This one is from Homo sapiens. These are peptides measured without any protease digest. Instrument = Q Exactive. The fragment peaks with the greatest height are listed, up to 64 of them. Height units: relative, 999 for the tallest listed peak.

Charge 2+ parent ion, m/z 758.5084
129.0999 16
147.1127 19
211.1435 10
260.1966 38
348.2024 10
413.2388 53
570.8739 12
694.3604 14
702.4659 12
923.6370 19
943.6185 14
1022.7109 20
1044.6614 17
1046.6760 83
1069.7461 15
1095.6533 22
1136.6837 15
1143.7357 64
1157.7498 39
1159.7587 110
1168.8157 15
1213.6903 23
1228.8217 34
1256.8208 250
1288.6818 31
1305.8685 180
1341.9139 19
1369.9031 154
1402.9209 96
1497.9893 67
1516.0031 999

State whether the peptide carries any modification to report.
Nope.

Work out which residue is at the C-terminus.
K (lysine).

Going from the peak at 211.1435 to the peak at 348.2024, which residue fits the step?
The residue mass of histidine (H) is 137.0589, which matches the gap of 137.0589.

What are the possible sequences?
IPHVVRLKTLVIK
Est. probability: 99%
Other possibilities: nothing close

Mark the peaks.
y1 147.1127 | y2 260.1966 | y9 1069.7461 | y10 1168.8157 | y11 1305.8685 | y12 1402.9209 | b2 211.1435 | b3 348.2024 | b8 943.6185 | b9 1044.6614 | b10 1157.7498 | b11 1256.8208 | b12 1369.9031 | a11 1228.8217 | a12 1341.9139 | precursor 1516.0031